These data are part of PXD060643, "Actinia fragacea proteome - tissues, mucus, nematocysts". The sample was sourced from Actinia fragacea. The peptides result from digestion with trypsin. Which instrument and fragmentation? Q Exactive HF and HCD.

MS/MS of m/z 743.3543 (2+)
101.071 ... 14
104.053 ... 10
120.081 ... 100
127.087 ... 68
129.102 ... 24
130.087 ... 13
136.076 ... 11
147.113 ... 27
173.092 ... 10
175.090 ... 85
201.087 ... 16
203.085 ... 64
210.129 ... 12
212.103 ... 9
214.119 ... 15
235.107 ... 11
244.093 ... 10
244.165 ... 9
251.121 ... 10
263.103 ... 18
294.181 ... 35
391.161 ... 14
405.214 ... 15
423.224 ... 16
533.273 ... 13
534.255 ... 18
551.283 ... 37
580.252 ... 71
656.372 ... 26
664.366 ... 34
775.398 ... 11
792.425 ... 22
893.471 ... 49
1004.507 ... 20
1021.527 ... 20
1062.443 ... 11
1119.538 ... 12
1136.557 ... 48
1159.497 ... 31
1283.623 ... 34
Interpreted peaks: y(1) 147.11; y(2) 294.18; y(3) 423.22; y(4) 551.28; y(5) 664.37; y(6) 792.43; y(7) 893.47; y(8) 1021.53; y(9) 1136.56; y(10) 1283.62; b(2) 203.09; y(1)-18 129.10; y(1)-17 130.09; y(3)-18 405.21; y(4)-18 533.27; y(4)-17 534.26; y(6)-17 775.40; y(8)-17 1004.51; y(9)-17 1119.54; a(2) 175.09; int FD-28 235.11; int DQ 244.09; int FD 263.10; int FDQ 391.16; immonium Q 101.07; immonium M 104.05; immonium F 120.08
Candidate: AMFDQTQIQEFK, probability 0.99
Mods: none
Calculated mass: 1484.6970 Da
Error: -2.0 ppm
Intensity explained: 72%
Bond coverage: 10 of 11
Protein match: Myosin regulatory light polypeptide 9-like (LOC116293215, A0A6P8HL41)
Cleavage: one end was not made by the enzyme
Residues whose order the peaks leave open: A1-M2